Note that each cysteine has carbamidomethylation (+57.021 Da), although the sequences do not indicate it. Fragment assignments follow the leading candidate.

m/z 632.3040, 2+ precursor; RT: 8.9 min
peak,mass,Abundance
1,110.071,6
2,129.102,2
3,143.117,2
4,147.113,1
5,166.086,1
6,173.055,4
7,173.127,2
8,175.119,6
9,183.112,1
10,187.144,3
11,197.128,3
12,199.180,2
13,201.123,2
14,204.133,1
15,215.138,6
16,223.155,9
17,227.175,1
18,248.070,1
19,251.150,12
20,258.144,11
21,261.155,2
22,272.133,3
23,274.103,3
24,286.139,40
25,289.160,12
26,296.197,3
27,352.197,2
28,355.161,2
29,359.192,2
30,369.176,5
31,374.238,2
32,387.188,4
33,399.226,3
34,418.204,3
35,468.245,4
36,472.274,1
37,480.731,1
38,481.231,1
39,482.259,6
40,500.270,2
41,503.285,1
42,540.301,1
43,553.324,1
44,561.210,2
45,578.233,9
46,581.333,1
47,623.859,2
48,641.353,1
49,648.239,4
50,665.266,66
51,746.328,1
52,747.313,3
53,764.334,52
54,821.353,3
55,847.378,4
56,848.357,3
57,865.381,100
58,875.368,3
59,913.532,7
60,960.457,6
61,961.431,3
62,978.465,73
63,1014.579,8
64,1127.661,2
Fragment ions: 175.119 (y1), 289.160 (y2), 418.204 (y3), 578.233 (y4), 665.266 (y5), 764.334 (y6), 865.381 (y7), 978.465 (y8), 173.055 (b2), 286.139 (b3), 399.226 (b4), 500.270 (b5), 272.133 (y2-NH3), 561.210 (y4-NH3), 648.239 (y5-NH3), 746.328 (y6-H2O), 747.313 (y6-NH3), 847.378 (y7-H2O), 848.357 (y7-NH3), 960.457 (y8-H2O), 961.431 (y8-NH3), 480.731 (y8-H2O^2), 482.259 (b5-H2O), 581.333 (b6-H2O), 258.144 (a3), 472.274 (a5), 173.127 (int. TV-CO), 183.112 (int. TV-H2O), 187.144 (int. LT-CO), 197.128 (int. LT-H2O), 199.180 (int. IL-CO), 201.123 (int. TV), 215.138 (int. LT), 227.175 (int. IL), 248.070 (int. SC), 481.231 (y8-H2O^2+i)
Assignment: DGILTVSCENR, 99%
Mass error: +0.7 ppm
Matched intensity: 83%
Precursor neutral mass: 1262.593 Da
Residues the ladder does not order: D1-G2

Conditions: The digesting enzyme was trypsin. These spectra were measured on Orbitrap Fusion Lumos.